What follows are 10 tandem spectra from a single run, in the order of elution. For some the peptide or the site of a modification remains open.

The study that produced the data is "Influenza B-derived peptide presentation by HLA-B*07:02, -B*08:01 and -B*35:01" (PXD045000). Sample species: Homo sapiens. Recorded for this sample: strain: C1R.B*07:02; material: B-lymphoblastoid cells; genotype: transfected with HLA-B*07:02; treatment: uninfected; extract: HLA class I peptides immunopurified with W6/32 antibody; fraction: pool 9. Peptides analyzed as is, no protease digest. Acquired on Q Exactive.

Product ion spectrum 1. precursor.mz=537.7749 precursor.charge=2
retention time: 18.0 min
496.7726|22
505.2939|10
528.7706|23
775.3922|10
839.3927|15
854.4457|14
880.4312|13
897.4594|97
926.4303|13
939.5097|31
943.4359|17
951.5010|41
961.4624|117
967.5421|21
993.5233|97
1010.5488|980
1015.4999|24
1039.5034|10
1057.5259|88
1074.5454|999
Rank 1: RPRM[+15.9949]NANSL
Confidence: low, 60%
Next best: none found
Precursor neutral mass: 1073.535 Da
Assignments:
| m/z | ion |
|---|---|
| 528.7706 | p-H2O++ |
| 839.3927 | b7-NH3+ |
| 854.4457 | y8-CH4SO+ |
| 926.4303 | b8-NH3+ |
| 943.4359 | b8+ |
| 1074.5454 | p+ |

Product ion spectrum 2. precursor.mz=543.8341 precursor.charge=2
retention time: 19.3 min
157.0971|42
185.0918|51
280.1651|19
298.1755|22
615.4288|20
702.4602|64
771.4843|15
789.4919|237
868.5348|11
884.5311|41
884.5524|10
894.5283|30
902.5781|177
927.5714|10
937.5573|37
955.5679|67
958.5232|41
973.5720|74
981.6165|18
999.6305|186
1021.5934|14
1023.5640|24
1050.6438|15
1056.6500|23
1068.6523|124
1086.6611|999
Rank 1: SPLSSKRKAL
Confidence: very high, 99%
Next best: none found
Mass error: -1.9 ppm
Explained intensity: 85%
Precursor neutral mass: 1085.654 Da
Order not shown by the fragments: K6-K8
Assignments:
| m/z | ion |
|---|---|
| 157.0971 | a2+ |
| 185.0918 | b2+ |
| 280.1651 | b3-H2O+ |
| 298.1755 | b3+ |
| 615.4288 | y5+ |
| 702.4602 | y6+ |
| 771.4843 | y7-H2O+ |
| 789.4919 | y7+ |
| 884.5311 | b8+ |
| 902.5781 | y8+ |
| 927.5714 | a9+ |
| 937.5573 | b9-H2O+ |
| 955.5679 | b9+ |
| 981.6165 | y9-H2O+ |
| 999.6305 | y9+ |
| 1086.6611 | p+ |

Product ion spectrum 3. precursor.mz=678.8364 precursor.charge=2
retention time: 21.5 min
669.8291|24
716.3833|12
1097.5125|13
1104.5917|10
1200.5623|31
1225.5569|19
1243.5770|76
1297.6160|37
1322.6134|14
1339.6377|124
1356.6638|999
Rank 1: RPEEEYRHQL
Confidence: high, 90%
Next best: none found
Mass error: +0.0 ppm
Explained intensity: 81%
Precursor neutral mass: 1355.658 Da
Order not shown by the fragments: P2-E5, Y6-H8
Assignments:
| m/z | ion |
|---|---|
| 669.8291 | p-H2O++ |
| 716.3833 | y5+ |
| 1097.5125 | b8+ |
| 1200.5623 | y9+ |
| 1225.5569 | b9+ |
| 1356.6638 | p+ |

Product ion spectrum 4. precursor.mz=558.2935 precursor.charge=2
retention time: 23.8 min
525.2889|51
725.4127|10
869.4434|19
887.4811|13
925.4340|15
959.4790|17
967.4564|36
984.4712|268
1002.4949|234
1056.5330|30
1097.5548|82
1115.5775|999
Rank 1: RPRDVSSADL
Confidence: high, 90%
Next best: none found
Mass error: -0.6 ppm
Explained intensity: 78%
Precursor neutral mass: 1114.572 Da
Order not shown by the fragments: P2-D4, V5-A8
Assignments:
| m/z | ion |
|---|---|
| 525.2889 | b4+ |
| 869.4434 | b8+ |
| 959.4790 | y9+ |
| 967.4564 | b9-NH3+ |
| 984.4712 | b9+ |
| 1115.5775 | p+ |

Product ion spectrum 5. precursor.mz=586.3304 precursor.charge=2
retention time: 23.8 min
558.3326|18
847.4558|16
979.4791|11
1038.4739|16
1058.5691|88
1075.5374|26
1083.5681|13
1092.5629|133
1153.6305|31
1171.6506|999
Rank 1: APRLGSRSQSL
Confidence: low, 60%
Next best: none found
Precursor neutral mass: 1170.646 Da
Assignments:
| m/z | ion |
|---|---|
| 847.4558 | y8+ |
| 1171.6506 | p+ |

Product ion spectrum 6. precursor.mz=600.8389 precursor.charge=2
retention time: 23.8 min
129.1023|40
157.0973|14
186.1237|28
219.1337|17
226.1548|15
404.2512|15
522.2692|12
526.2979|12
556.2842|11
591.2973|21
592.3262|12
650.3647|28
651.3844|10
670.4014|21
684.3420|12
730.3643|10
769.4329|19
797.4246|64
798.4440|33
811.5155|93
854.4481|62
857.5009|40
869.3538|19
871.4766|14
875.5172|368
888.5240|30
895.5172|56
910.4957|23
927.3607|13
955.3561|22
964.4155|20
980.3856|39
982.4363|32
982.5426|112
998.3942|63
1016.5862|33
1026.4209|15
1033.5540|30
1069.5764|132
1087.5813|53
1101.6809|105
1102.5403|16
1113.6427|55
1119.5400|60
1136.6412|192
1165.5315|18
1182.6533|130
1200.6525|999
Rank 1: SPQSRAGIGKSL
Confidence: very high, 99%
Next best: none found
Mass error: +0.8 ppm
Explained intensity: 18%
Precursor neutral mass: 1199.663 Da
Order not shown by the fragments: S4-R5, A6-G7
Assignments:
| m/z | ion |
|---|---|
| 157.0973 | a2+ |
| 219.1337 | y2+ |
| 404.2512 | y4+ |
| 556.2842 | b5+ |
| 592.3262 | p-NH3++ |
| 684.3420 | b7+ |
| 769.4329 | a8+ |
| 797.4246 | b8+ |
| 854.4481 | b9+ |
| 888.5240 | y9+ |
| 982.5426 | b10+ |
| 1016.5862 | y10+ |
| 1069.5764 | b11+ |
| 1113.6427 | y11+ |

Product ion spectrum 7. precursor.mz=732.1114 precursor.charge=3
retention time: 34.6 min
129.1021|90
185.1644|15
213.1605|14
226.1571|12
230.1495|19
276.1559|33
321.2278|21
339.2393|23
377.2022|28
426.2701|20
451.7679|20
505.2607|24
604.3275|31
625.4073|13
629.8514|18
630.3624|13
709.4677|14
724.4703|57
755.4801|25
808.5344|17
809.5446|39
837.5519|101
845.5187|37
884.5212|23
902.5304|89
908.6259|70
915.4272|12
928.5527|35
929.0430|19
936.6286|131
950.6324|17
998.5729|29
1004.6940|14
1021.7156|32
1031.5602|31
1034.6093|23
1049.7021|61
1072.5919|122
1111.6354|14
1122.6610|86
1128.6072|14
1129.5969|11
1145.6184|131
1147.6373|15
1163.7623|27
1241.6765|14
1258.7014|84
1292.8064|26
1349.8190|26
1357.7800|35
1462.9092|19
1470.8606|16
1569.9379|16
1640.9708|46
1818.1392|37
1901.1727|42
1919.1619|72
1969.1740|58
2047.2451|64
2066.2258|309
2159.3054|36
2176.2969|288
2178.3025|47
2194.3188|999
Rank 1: KPISKAVIVLNEGIKVQTKE
Confidence: very high, 99%
Next best: none found
Mass error: +1.2 ppm
Explained intensity: 76%
Precursor neutral mass: 2193.312 Da
Order not shown by the fragments: none
Assignments:
| m/z | ion |
|---|---|
| 185.1644 | VI-CO internal |
| 213.1605 | VI internal |
| 226.1571 | b2+ |
| 230.1495 | TK internal |
| 276.1559 | y2+ |
| 321.2278 | b3-H2O+ |
| 339.2393 | b3+ |
| 377.2022 | y3+ |
| 426.2701 | b4+ |
| 451.7679 | y8++ |
| 505.2607 | y4+ |
| 604.3275 | y5+ |
| 625.4073 | b6+ |
| 629.8514 | y11++ |
| 724.4703 | b7+ |
| 837.5519 | b8+ |
| 845.5187 | y7+ |
| 884.5212 | y8-H2O+ |
| 902.5304 | y8+ |
| 908.6259 | a9+ |
| 928.5527 | y17++ |
| 936.6286 | b9+ |
| 1021.7156 | a10+ |
| 1031.5602 | y9+ |
| 1049.7021 | b10+ |
| 1128.6072 | y10-NH3+ |
| 1145.6184 | y10+ |
| 1163.7623 | b11+ |
| 1241.6765 | y11-NH3+ |
| 1258.7014 | y11+ |
| 1292.8064 | b12+ |
| 1349.8190 | b13+ |
| 1357.7800 | y12+ |
| 1462.9092 | b14+ |
| 1470.8606 | y13+ |
| 1569.9379 | y14+ |
| 1640.9708 | y15+ |
| 1818.1392 | b17+ |
| 1901.1727 | b18-H2O+ |
| 1919.1619 | b18+ |
| 1969.1740 | y18+ |
| 2047.2451 | b19+ |
| 2066.2258 | y19+ |
| 2194.3188 | p+ |

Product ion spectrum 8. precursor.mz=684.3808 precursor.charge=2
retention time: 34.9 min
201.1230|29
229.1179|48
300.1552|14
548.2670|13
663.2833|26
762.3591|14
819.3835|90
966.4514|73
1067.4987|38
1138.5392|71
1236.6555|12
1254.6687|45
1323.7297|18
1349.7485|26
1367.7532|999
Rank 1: APRGRAAPWTTAL
Confidence: low, 60%
Next best: IDDRIVEANPLL (very low, 10%)
Precursor neutral mass: 1366.747 Da
Assignments under the best match:
| m/z | ion |
|---|---|
| 1236.6555 | b12+ |
| 1367.7532 | p+ |

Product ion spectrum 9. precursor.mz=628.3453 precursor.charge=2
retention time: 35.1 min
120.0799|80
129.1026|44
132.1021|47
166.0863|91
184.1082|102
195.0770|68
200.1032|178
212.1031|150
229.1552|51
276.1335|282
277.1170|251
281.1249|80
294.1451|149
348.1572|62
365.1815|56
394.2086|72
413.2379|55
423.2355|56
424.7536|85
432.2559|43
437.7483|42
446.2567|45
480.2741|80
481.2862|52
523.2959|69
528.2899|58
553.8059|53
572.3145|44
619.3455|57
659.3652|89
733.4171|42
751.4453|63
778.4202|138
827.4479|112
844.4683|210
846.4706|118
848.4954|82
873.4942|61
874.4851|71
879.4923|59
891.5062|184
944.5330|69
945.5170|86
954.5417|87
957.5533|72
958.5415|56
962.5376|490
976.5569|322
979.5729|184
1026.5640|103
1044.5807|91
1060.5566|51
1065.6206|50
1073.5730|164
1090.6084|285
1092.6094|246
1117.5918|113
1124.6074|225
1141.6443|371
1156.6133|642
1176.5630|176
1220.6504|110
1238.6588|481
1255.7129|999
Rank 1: NPSLKHTLAQF
Confidence: very high, 99%
Next best: none found
Mass error: +3.2 ppm
Explained intensity: 48%
Precursor neutral mass: 1254.676 Da
Order not shown by the fragments: K5-T7
Assignments:
| m/z | ion |
|---|---|
| 120.0799 | imm F |
| 166.0863 | y1+ |
| 184.1082 | a2+ |
| 195.0770 | b2-NH3+ |
| 200.1032 | AQ internal |
| 212.1031 | b2+ |
| 276.1335 | y2-H2O+ |
| 277.1170 | y2-NH3+ |
| 281.1249 | b3-H2O+ |
| 294.1451 | y2+ |
| 348.1572 | y3-NH3+ |
| 365.1815 | y3+ |
| 394.2086 | b4-H2O+ |
| 423.2355 | HTLA internal |
| 446.2567 | b8++ |
| 659.3652 | b6-H2O+ |
| 778.4202 | b7+ |
| 827.4479 | y7-NH3+ |
| 844.4683 | y7+ |
| 873.4942 | b8-H2O+ |
| 874.4851 | b8-NH3+ |
| 891.5062 | b8+ |
| 944.5330 | b9-H2O+ |
| 945.5170 | b9-NH3+ |
| 957.5533 | y8+ |
| 962.5376 | b9+ |
| 1044.5807 | y9+ |
| 1073.5730 | b10-NH3+ |
| 1090.6084 | b10+ |
| 1124.6074 | y10-NH3+ |
| 1141.6443 | y10+ |

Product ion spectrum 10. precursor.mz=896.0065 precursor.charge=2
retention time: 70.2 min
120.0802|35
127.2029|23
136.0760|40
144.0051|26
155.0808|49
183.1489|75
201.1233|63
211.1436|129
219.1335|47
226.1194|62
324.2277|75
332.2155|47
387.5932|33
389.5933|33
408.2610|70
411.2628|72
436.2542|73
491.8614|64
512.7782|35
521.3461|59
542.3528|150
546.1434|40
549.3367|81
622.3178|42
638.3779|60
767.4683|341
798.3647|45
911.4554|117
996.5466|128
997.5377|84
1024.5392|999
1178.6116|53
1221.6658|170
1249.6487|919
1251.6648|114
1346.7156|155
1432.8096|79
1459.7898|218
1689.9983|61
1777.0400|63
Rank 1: SPRPTGSDLLPGAPILSL
Confidence: high, 90%
Next best: none found
Mass error: +2.6 ppm
Explained intensity: 78%
Precursor neutral mass: 1789.998 Da
Order not shown by the fragments: S1-D8, P11-G12, S17-L18
Assignments:
| m/z | ion |
|---|---|
| 155.0808 | PG internal |
| 183.1489 | LP-CO internal |
| 201.1233 | y2-H2O+ |
| 211.1436 | LP internal |
| 219.1335 | y2+ |
| 226.1194 | PGA internal |
| 324.2277 | LLP internal |
| 332.2155 | y3+ |
| 436.2542 | PGAPI internal |
| 512.7782 | b10++ |
| 542.3528 | y5+ |
| 549.3367 | PGAPIL internal |
| 767.4683 | y8+ |
| 798.3647 | b8+ |
| 911.4554 | b9+ |
| 996.5466 | a10+ |
| 1024.5392 | b10+ |
| 1178.6116 | b12+ |
| 1249.6487 | b13+ |
| 1346.7156 | b14+ |
| 1432.8096 | y15-H2O+ |
| 1459.7898 | b15+ |